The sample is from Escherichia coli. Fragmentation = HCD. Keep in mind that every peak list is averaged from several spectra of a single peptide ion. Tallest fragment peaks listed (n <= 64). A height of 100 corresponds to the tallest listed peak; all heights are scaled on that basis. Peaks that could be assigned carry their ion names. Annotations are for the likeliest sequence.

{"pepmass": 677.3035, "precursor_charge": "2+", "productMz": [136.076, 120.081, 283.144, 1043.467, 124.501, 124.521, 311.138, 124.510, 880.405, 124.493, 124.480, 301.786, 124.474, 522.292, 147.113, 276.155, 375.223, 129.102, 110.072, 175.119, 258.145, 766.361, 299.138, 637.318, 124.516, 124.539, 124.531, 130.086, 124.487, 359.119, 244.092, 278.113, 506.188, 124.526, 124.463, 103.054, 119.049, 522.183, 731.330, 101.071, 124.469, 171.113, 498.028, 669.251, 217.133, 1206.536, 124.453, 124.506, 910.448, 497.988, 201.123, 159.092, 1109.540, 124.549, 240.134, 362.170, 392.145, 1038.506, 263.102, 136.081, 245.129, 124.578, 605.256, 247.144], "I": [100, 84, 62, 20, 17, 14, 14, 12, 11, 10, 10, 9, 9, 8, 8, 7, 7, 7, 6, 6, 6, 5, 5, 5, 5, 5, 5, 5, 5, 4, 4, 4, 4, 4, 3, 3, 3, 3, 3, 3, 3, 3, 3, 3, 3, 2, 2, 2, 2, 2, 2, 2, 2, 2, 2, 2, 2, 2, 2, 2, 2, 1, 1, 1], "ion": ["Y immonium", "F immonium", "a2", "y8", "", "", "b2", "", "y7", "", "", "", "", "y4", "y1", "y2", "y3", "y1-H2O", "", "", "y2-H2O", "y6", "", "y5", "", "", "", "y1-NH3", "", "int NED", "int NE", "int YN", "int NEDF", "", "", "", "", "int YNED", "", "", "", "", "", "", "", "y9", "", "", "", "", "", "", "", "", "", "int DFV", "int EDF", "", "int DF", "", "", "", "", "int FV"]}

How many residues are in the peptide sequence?
It contains 10 residues.

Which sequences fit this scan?
FYYNEDFVEK
How sure: 0.99

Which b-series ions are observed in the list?
b2.

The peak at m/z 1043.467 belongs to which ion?
Identity of m/z 1043.467: y8 - the last 8 residues (YNEDFVEK), charge 1+.

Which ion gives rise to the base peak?
Peak at m/z 136.076, assigned Y immonium: the immonium ion of tyrosine.

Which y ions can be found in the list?
y1, y2, y3, y4, y5, y6, y7, y8 and y9.